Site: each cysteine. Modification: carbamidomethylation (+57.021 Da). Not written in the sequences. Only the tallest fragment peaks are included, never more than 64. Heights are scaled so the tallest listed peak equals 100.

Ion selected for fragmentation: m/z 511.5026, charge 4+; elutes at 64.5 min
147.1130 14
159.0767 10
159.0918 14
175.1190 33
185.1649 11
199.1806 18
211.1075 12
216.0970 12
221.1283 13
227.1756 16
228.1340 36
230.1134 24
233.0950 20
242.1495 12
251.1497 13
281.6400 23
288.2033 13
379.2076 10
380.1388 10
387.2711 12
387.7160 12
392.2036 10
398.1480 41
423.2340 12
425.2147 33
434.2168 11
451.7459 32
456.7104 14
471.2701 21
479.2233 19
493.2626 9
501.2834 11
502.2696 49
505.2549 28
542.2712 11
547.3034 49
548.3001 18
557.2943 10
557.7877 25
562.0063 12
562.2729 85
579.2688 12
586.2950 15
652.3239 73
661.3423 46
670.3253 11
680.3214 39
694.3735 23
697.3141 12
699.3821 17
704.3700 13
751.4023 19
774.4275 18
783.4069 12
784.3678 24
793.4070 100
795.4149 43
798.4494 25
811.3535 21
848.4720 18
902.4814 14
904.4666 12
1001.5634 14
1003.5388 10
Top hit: CVHIWN(deam)TQTGALVHSYR [95%]
Elemental formula: C90H135N27O26S; Mass error: +1.0 ppm; Share of listed intensity explained: 35%; Protein match: F-box-like/WD repeat-containing protein TBL1XR1 (TBL1XR1, Q9BZK7); Measured neutral mass: 2041.981 Da; Stretches of unproven order: C1-N6, S15-Y16
Interpreted peaks: 159.0918 -> Imm-W, 175.1190 -> y1, 230.1134 -> internal TGA, 242.1495 -> internal GAL, 281.6400 -> y4^2+, 379.2076 -> y6-NH3^2+, 387.7160 -> y6^2+, 423.2340 -> y7^2+, 425.2147 -> y3, 451.7459 -> y8^2+, 456.7104 -> b7^2+, 493.2626 -> y9-H2O^2+, 502.2696 -> y9^2+, 557.2943 -> y10-H2O^2+, 557.7877 -> y10-NH3^2+, 562.2729 -> y4, 661.3423 -> y5, 774.4275 -> y6, 811.3535 -> b6, 902.4814 -> y8, 1003.5388 -> y9

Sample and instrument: Taxon: Homo sapiens. Sample details: strain: NB4; material: cells; medium: RPMI-1640; method: label-free nanoLC-MS/MS, Q Exactive, Top10 HCD. Protein cleavage by trypsin. These are HCD spectra.